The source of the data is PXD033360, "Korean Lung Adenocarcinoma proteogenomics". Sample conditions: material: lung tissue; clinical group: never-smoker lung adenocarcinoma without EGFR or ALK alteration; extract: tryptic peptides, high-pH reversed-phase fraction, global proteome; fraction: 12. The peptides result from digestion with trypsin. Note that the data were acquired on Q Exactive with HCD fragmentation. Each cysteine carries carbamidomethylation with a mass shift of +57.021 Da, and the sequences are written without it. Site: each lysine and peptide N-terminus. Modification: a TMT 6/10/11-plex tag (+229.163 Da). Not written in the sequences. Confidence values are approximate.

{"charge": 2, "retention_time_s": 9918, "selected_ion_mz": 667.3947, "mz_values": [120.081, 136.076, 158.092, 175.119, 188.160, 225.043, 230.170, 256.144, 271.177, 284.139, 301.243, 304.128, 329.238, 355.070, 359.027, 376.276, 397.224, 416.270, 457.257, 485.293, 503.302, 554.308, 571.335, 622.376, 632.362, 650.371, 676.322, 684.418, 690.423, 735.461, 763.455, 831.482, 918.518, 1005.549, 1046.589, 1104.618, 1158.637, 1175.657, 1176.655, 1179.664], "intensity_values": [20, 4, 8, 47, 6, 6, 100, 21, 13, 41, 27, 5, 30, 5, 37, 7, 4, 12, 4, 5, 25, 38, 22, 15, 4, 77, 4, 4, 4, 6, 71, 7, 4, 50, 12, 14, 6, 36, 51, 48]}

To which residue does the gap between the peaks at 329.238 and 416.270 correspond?
The residue matching the gap of 87.032 is serine (S), residue mass 87.032.

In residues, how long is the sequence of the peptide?
It has 9 residues.

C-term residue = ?
It is arginine (R).

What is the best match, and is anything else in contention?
{"VSSFLPWIR": 0.99}

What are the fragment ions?
imm F 120.081; y(1)-NH3 158.092; y(1) 175.119; cleaved tag 230.170; internal PW-CO 256.144; y(2)-NH3 271.177; internal PW 284.139; a(1) 301.243; b(1) 329.238; internal LPW 397.224; b(2) 416.270; y(3)-NH3 457.257; b(3)-H2O 485.293; b(3) 503.302; y(4)-NH3 554.308; y(4) 571.335; a(4) 622.376; b(4)-H2O 632.362; b(4) 650.371; y(5) 684.418; a(5) 735.461; b(5) 763.455; y(6) 831.482; y(7) 918.518; y(8) 1005.549; b(7) 1046.589

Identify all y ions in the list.
y1, y4, y5, y6, y7 and y8.